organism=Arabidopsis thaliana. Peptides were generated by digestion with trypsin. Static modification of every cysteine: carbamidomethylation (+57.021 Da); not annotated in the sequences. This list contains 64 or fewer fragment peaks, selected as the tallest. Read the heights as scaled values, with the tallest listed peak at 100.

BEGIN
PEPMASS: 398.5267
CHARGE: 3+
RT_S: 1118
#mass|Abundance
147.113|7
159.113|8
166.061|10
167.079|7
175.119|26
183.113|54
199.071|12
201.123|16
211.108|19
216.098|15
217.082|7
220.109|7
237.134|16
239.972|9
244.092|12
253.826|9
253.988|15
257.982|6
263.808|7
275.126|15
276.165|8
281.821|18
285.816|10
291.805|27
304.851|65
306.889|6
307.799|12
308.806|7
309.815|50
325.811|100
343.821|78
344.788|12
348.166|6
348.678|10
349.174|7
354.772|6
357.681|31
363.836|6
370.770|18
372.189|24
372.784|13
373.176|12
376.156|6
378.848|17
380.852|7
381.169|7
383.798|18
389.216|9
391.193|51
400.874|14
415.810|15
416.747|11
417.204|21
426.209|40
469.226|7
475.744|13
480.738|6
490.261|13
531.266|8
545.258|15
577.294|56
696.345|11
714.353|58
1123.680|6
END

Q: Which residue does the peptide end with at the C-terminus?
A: R, that is, arginine.

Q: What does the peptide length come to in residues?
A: It has 10 residues.

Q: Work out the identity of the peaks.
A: 175.119 -> y1 | 216.098 -> a2 | 244.092 -> b2 | 348.678 -> y6-H2O 2+ | 357.681 -> y6 2+ | 391.193 -> y3 | 417.204 -> y7-H2O 2+ | 426.209 -> y7 2+ | 475.744 -> y8 2+ | 490.261 -> y4 | 577.294 -> y5 | 696.345 -> y6-H2O | 714.353 -> y6

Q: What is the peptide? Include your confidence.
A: NEVHHSVSER, confident, 99%